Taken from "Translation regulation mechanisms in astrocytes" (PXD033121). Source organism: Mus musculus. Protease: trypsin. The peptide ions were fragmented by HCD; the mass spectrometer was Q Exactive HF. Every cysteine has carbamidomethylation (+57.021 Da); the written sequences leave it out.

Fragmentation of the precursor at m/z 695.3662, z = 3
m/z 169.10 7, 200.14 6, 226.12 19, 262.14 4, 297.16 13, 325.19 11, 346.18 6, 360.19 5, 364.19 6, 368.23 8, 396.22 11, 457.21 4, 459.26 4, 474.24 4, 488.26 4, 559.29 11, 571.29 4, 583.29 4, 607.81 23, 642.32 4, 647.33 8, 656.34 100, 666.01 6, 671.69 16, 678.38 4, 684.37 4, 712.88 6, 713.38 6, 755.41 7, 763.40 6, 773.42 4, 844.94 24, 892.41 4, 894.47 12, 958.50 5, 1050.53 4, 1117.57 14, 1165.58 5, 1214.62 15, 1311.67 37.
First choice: APQVYTIPPPKEQMAK[Carbamyl]DK (more likely than not, 65%); or APQVYTIPPPK[Carbamyl]EQMAKDK (less likely, 5%); or something unlisted (less likely, 30%)
Fragment assignments (best match):
  262.14 y2
  1117.57 y9
  1214.62 y10
  607.81 y10^2
  1311.67 y11
  656.34 y11^2
  712.88 y12^2
  844.94 y14^2
  894.47 y15^2
  958.50 y16^2
  671.69 y17^3
  169.10 b2
  297.16 b3
  396.22 b4
  559.29 b5
  773.42 b7
  647.33 y11-H2O^2
  642.32 b6-H2O
  755.41 b7-H2O
  368.23 a4
  226.12 int. PQ
  325.19 int. PQV
  346.18 int. VYT-H2O
  364.19 int. VYT
  713.38 y12^2 13C